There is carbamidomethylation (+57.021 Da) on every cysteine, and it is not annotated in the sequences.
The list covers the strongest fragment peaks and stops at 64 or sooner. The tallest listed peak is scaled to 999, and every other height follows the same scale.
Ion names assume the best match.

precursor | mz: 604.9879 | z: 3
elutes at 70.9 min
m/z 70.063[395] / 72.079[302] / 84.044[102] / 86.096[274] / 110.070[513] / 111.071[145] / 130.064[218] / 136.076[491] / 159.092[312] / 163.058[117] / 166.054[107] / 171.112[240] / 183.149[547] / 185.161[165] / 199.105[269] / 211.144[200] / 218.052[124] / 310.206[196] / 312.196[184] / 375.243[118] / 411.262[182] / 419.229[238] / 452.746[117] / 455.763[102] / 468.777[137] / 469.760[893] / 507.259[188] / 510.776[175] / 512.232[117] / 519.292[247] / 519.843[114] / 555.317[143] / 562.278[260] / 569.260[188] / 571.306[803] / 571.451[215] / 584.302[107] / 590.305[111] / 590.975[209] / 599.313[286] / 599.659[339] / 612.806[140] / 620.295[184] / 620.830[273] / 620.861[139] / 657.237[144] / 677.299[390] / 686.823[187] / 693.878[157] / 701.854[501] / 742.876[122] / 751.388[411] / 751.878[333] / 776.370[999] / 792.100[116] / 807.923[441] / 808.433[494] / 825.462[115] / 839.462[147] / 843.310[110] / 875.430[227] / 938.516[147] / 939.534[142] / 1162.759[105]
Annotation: {"562.278": "y5", "677.299": "y6 +D", "776.370": "y7 +V", "875.430": "y8 +V", "701.854": "y12++", "751.388": "y13++ +V", "807.923": "y14++ +L", "571.306": "y15+++ +P", "199.105": "b2 +TP", "312.196": "b3 +L", "411.262": "b4 +V", "938.516": "b8", "469.760": "b8++", "519.292": "b9++ +V", "742.876": "y13-NH3++", "510.776": "b9-NH3++", "171.112": "a2", "599.313": "precursor-NH3+++", "183.149": "internal PL-CO", "211.144": "internal PL", "70.063": "P immonium", "72.079": "V immonium", "86.096": "L/I immonium", "110.070": "H immonium", "136.076": "Y immonium"}
First choice: TPLVYLNHVVDGCVAR (very likely, 90%)
Chemical formula: C80H129N23O23S
Monoisotopic mass: 1811.9352 Da
Error: +3.7 ppm
Intensity explained: 59%
Backbone bonds with an ion: 8 of 15
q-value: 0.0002
Observed mass: 1811.942 Da
Residues whose order the peaks leave open: Y5-H8, G12-R16

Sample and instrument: The sample under study is from Morus alba. The sample: material: suspension culture cells; extract: total protein, phenol extraction, tryptic digest. Cleavage enzyme: trypsin. Acquired on 6550 iFunnel Q-TOF LC/MS with CID.